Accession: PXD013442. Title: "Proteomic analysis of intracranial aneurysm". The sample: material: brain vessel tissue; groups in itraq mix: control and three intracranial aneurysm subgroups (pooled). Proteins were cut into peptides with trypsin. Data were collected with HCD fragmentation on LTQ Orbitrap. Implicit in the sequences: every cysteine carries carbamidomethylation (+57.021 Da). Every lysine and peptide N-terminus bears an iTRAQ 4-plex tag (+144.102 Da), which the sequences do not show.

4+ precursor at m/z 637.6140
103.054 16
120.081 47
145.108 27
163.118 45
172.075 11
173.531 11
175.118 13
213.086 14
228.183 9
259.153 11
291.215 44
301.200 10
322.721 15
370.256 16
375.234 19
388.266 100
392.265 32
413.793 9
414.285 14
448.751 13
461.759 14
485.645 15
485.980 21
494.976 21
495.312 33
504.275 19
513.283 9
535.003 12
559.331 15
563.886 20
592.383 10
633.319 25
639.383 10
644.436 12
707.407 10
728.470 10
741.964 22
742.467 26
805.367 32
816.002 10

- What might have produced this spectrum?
  NLKPIKPMQFLGDEETVR, 99%

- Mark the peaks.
  y1 at 175.118 | y3 at 375.234 | y4 at 504.275 | y5 at 633.319 | y7 at 805.367 | b1 at 259.153 | b3 at 644.436 | b3++ at 322.721 | b6++ at 563.886 | b9++ at 741.964 | b9+++ at 494.976 | Imm-F at 120.081 | whole tag at 145.108 | b9+++ M+1 at 495.312 | b9++ M+1 at 742.467

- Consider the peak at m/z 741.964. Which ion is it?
  The ion at m/z 741.964 is b9++, corresponding to the first 9 residues (NLKPIKPMQ), charge 2+.

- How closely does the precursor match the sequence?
  The mass error is +0.5 ppm, as the calculated m/z is 637.6137.